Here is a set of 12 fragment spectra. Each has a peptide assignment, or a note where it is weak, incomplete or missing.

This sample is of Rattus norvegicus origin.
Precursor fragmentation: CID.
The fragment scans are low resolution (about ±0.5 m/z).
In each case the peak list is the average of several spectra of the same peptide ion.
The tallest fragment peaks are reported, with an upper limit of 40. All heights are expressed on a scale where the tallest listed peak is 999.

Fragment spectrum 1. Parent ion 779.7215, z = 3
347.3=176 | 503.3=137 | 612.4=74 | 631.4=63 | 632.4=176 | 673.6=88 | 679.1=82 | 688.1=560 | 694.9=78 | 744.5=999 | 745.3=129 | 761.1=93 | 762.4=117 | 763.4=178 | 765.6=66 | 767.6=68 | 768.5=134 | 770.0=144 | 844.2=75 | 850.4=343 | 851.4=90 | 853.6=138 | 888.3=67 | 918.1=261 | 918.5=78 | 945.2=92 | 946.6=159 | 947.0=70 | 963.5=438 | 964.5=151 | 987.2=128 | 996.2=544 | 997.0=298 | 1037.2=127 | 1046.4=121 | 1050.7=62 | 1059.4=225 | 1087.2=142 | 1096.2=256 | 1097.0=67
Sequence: KAVAEVEEMC[Carbamidomethyl]NILSMEGVTVK (0.99)
Modifications: carbamidomethylation on C10
Cleavages seen: 9 of 20
Source protein: Glycine amidinotransferase, mitochondrial (Gatm, P50442)
What each peak is: 347.3 [y3]; 503.3 [y5]; 631.4 [b11^2+]; 632.4 [y6]; 688.1 [b12^2+]; 744.5 [b13^2+]; 763.4 [y7]; 850.4 [y8]; 851.4 [y8 isotope]; 853.6 [b15^2+]; 918.1 [b16^2+]; 946.6 [b17^2+]; 963.5 [y9]; 964.5 [y9 isotope]; 996.2 [b18^2+]; 1046.4 [b19^2+]; 1087.2 [b20-H2O^2+]; 1096.2 [b20^2+ or y20-H2O^2+]

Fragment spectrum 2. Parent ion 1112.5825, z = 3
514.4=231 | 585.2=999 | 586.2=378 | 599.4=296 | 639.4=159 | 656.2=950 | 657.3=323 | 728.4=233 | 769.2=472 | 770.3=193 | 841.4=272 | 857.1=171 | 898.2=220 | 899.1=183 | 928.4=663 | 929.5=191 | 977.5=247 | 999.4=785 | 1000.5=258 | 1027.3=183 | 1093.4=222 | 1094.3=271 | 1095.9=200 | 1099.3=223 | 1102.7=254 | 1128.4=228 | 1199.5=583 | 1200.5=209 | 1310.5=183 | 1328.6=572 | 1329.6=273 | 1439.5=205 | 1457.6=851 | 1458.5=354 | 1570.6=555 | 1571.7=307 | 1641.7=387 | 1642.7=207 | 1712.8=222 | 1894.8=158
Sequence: IRKQLEVEKLELQSALEEAEASLEHEEGK (0.90)
Modifications: none
Cleavages seen: 13 of 28
Source protein: Myosin-6 (Myh6, P02563)
What each peak is: 599.4 [y5]; 639.4 [b5]; 728.4 [y6]; 841.4 [y7]; 857.1 [y23^3+]; 928.4 [y8]; 929.5 [y8 isotope]; 999.4 [y9]; 1000.5 [y9 isotope]; 1095.9 [b19-H2O^2+ or b19-NH3^2+]; 1128.4 [y10]; 1199.5 [y11]; 1200.5 [y11 isotope]; 1310.5 [y12-H2O]; 1328.6 [y12]; 1329.6 [y12 isotope]; 1439.5 [y13-H2O]; 1457.6 [y13]; 1458.5 [y13 isotope]; 1570.6 [y14]; 1571.7 [y14 isotope]; 1641.7 [y15]; 1642.7 [y15 isotope]

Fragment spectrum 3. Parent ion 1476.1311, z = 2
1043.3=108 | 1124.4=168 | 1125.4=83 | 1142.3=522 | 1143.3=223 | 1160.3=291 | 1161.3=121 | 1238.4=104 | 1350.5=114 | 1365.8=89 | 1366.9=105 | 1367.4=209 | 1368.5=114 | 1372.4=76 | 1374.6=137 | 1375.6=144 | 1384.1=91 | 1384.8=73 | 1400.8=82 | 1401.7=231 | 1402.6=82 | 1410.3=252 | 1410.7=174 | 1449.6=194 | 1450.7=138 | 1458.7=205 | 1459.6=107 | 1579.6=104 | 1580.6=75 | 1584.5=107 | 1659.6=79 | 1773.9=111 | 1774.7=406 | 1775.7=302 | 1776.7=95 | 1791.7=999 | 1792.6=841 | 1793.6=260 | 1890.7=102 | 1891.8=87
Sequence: LATGEDDDDEVPDLVENFDEASKNEAN (0.90)
Modifications: none
Cleavages seen: 8 of 26
What each peak is: 1043.3 [b10-H2O]; 1124.4 [y10]; 1142.3 [b11-H2O]; 1143.3 [b11-H2O isotope]; 1160.3 [b11]; 1161.3 [b11 isotope]; 1238.4 [y11]; 1350.5 [y12-NH3]; 1367.4 [y12]; 1368.5 [y12 isotope]; 1372.4 [b13]; 1374.6 [b25^2+]; 1384.1 [y25^2+]; 1579.6 [y14]; 1580.6 [y14 isotope]; 1584.5 [b15]; 1791.7 [y16]; 1792.6 [y16 isotope]; 1890.7 [y17]; 1891.8 [y17 isotope]

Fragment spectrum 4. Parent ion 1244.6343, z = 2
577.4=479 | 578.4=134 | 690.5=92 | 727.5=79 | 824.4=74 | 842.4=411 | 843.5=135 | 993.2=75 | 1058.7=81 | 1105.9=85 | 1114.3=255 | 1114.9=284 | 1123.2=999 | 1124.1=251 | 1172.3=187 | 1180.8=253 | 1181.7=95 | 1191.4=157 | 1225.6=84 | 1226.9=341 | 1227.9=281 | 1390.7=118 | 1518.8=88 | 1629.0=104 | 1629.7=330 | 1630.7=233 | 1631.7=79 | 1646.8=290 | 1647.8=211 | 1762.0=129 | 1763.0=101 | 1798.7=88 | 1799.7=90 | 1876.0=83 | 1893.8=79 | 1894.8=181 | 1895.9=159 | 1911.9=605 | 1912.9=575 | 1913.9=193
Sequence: KDEIQLDQQMNQQQALPVHPK (0.90)
Modifications: none
Cleavages seen: 8 of 20
Source protein: Multidrug and toxin extrusion protein 1 (Slc47a1, Q5I0E9)
What each peak is: 577.4 [y5]; 578.4 [y5 isotope]; 690.5 [y6]; 727.5 [b6]; 824.4 [b7-H2O]; 842.4 [b7]; 843.5 [b7 isotope]; 993.2 [y17-H2O^2+]; 1058.7 [y18^2+]; 1123.2 [y19^2+ or b19^2+]; 1180.8 [y20^2+]; 1390.7 [y12]; 1518.8 [y13]; 1646.8 [y14]; 1647.8 [y14 isotope]; 1762.0 [y15]; 1763.0 [y15 isotope]; 1798.7 [b15]; 1799.7 [b15 isotope]; 1893.8 [b16-H2O]; 1894.8 [b16-NH3]; 1895.9 [b16-NH3 isotope]; 1911.9 [b16]; 1912.9 [b16 isotope]

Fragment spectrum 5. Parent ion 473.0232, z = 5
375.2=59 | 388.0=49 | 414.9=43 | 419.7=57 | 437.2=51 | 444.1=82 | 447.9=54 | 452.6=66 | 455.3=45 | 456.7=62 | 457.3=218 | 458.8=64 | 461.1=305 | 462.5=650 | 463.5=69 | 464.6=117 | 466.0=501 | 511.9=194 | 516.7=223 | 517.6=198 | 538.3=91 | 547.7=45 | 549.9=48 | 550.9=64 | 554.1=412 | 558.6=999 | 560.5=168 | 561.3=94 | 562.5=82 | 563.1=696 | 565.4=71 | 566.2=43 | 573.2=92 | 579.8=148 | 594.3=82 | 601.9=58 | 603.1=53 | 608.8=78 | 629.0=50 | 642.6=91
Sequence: LWHTSSVFFHSPMHEYAER (0.99)
Modifications: none
Cleavages seen: 5 of 18
Source protein: Alanine--glyoxylate aminotransferase 2, mitochondrial (Agxt2, Q64565)
What each peak is: 375.2 [y3]; 437.2 [b3]; 444.1 [b11^3+]; 516.7 [y8^2+]; 538.3 [y4 or b4]; 560.5 [y9^2+]; 579.8 [y14^3+]; 642.6 [y16^3+]

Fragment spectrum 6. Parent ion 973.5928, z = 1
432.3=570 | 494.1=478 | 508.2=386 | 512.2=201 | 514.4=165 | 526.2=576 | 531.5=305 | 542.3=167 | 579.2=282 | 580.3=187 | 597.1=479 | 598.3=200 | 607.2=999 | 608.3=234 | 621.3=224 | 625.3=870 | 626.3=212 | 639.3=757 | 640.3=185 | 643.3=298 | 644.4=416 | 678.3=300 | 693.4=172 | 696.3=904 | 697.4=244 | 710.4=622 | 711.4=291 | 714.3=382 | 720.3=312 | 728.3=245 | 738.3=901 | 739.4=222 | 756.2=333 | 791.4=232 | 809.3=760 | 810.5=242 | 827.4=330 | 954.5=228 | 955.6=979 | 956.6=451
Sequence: LSEIVTLAK (0.99)
Modifications: none
Cleavages seen: 5 of 8
What each peak is: 432.3 [y4]; 514.4 [a5 or y5-NH3]; 531.5 [y5]; 542.3 [b5]; 625.3 [b6-H2O]; 626.3 [b6-H2O isotope]; 643.3 [b6]; 644.4 [y6]; 728.3 [a7]; 738.3 [b7-H2O]; 739.4 [b7-H2O isotope]; 809.3 [b8-H2O]; 827.4 [b8]; 955.6 [p-H2O]

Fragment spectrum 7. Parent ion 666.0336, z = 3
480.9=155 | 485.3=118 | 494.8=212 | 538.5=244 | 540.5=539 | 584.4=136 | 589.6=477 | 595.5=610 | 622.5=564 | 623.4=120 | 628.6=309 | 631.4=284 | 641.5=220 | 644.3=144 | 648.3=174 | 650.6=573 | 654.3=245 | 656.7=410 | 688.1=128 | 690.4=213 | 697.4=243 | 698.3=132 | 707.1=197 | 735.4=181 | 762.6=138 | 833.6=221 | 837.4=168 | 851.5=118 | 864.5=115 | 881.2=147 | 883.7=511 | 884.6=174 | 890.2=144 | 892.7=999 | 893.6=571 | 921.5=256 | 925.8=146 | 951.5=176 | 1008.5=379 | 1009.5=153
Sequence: IVGGKEIPGHSGEIGAYIAK (0.99)
Modifications: none
Cleavages seen: 13 of 19
Source protein: Protein piccolo (Pclo, Q9JKS6)
What each peak is: 494.8 [b10^2+]; 538.5 [b11^2+]; 584.4 [b6]; 595.5 [y18^3+]; 628.6 [y19^3+]; 631.4 [b13^2+]; 650.6 [y13^2+]; 688.1 [b14^2+]; 697.4 [b7]; 698.3 [b7 isotope]; 707.1 [y14^2+]; 735.4 [y7]; 833.6 [b17^2+]; 851.5 [b9]; 864.5 [y8]; 890.2 [b18^2+]; 892.7 [y18^2+]; 921.5 [y9]; 925.8 [b19^2+]; 1008.5 [y10]; 1009.5 [y10 isotope]

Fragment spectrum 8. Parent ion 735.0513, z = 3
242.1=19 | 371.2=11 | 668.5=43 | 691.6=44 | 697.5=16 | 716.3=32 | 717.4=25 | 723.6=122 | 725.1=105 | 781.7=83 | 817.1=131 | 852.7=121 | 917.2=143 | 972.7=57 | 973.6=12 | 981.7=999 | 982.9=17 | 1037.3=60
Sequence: LQEEAALINQEFAEVWGKK (0.90)
Modifications: none
Cleavages seen: 7 of 18
Source protein: Angiotensin-converting enzyme (Ace, P47820)
What each peak is: 242.1 [b2]; 371.2 [b3]; 668.5 [y11^2+]; 725.1 [y12^2+]; 781.7 [y13^2+]; 817.1 [y14^2+]; 852.7 [y15^2+]; 917.2 [y16^2+]; 972.7 [y17-H2O^2+]; 981.7 [y17^2+]

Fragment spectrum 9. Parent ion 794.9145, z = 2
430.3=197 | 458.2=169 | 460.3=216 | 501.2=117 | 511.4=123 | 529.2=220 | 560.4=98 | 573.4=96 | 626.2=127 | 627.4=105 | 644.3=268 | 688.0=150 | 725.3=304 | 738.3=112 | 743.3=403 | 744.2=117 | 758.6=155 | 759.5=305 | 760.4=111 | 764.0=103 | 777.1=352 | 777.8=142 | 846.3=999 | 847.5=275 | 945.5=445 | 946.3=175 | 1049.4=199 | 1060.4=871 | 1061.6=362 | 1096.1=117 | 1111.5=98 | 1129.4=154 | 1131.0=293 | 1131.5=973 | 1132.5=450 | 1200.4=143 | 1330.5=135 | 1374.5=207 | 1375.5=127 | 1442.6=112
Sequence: LTGWADVSDALAELK (0.99)
Modifications: none
Cleavages seen: 11 of 14
Source protein: Solute carrier family 2, facilitated glucose transporter member 4 (Slc2a4, P19357)
What each peak is: 430.3 [a4]; 458.2 [b4]; 460.3 [y4]; 501.2 [a5]; 529.2 [b5]; 573.4 [y5]; 626.2 [b6-H2O]; 644.3 [y6 or b6]; 688.0 [y13^2+]; 725.3 [b7-H2O]; 738.3 [y14^2+]; 743.3 [b7]; 744.2 [b7 isotope]; 759.5 [y7]; 760.4 [y7 isotope]; 846.3 [y8]; 945.5 [y9]; 1060.4 [y10]; 1061.6 [y10 isotope]; 1111.5 [b11-H2O]; 1129.4 [b11]; 1131.5 [y11]; 1132.5 [y11 isotope]; 1200.4 [b12]; 1374.5 [y13]; 1375.5 [y13 isotope]; 1442.6 [b14]

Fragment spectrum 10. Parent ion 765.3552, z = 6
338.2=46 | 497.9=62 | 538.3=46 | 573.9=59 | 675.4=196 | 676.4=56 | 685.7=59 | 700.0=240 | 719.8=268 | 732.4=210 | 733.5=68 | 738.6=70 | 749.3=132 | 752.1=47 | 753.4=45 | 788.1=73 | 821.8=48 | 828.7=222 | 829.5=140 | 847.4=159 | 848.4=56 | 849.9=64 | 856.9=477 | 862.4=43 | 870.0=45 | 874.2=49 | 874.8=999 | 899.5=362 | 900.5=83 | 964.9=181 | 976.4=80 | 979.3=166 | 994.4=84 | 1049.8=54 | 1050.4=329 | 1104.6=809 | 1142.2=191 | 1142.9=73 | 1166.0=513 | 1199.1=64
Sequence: LEASHGSPFELEFQDFHLEHHPSC[Carbamidomethyl]SLDYLAVFDGPTTNSR (0.90)
Modifications: carbamidomethylation on C24
Cleavages seen: 8 of 39
Source protein: Cubilin (Cubn, O70244)
What each peak is: 338.2 [y6^2+]; 497.9 [y9^2+]; 538.3 [b5]; 675.4 [y6]; 676.4 [y6 isotope]; 732.4 [y7]; 733.5 [y7 isotope]; 847.4 [y8]; 848.4 [y8 isotope]; 976.4 [y9-H2O]; 994.4 [y9]; 1104.6 [b28^3+]; 1142.2 [b29^3+]; 1166.0 [b30^3+]

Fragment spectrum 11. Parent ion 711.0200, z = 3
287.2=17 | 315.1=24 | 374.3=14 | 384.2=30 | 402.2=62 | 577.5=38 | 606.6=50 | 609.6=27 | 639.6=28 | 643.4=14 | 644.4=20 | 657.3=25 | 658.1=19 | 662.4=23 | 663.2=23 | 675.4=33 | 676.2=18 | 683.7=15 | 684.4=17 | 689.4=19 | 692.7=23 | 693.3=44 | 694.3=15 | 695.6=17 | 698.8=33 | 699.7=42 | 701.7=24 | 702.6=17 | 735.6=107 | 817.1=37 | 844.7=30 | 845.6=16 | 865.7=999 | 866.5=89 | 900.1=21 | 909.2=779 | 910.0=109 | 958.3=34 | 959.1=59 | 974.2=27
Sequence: GSAVSPYPSFNPSSDVAALHK (0.90)
Modifications: none
Cleavages seen: 4 of 20
Source protein: Annexin A1 (Anxa1, P07150)
What each peak is: 315.1 [b4]; 384.2 [b5-H2O]; 402.2 [b5]; 644.4 [b7-H2O]; 662.4 [b7]; 735.6 [y14^2+]; 817.1 [y15^2+]; 865.7 [y16^2+]; 909.2 [y17^2+]

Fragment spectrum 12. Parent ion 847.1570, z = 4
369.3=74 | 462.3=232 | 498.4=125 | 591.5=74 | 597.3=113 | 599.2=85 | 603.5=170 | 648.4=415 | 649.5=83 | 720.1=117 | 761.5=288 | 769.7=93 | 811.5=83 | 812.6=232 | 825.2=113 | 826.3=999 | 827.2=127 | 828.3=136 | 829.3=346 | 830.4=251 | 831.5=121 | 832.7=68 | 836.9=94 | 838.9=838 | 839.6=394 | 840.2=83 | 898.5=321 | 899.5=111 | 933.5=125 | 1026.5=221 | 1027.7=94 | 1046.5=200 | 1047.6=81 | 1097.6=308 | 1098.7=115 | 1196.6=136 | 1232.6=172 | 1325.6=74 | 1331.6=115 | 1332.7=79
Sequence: MPHQGAPM[Oxidation]GPPGSPYMGSPAVRPGLAPAGMEPAR (0.40); alternatively M[Oxidation]PHQGAPMGPPGSPYMGSPAVRPGLAPAGMEPAR (0.30); alternatively MPHQGAPMGPPGSPYM[Oxidation]GSPAVRPGLAPAGMEPAR (0.15)
Same sequence; the site is what is uncertain.
What each peak is (first sequence): 462.3 [b9^2+]; 603.5 [y5]; 761.5 [b15^2+]; 828.3 [y8]; 838.9 [y17^2+]; 898.5 [b18^2+]; 1097.6 [y22-H2O^2+]; 1232.6 [y25^2+]